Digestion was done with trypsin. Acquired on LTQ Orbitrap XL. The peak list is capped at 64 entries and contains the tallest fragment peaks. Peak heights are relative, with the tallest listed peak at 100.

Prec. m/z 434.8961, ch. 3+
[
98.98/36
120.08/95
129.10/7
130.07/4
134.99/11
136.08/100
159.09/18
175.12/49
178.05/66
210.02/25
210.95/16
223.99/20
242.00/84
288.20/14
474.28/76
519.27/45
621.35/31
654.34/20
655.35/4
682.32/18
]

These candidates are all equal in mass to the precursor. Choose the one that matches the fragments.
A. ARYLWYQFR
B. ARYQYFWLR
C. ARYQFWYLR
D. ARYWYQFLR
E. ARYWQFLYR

Answer: B
Matching the b and y ions to the spectrum gives 1 for A, 6 for B, 3 for C, 2 for D and 1 for E.

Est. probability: 99%
Annotation: 120.08 immonium F | 136.08 immonium Y | 159.09 immonium W | 175.12 y1 | 288.20 y2 | 474.28 y3 | 519.27 b4 | 621.35 y4 | 654.34 a5 | 682.32 b5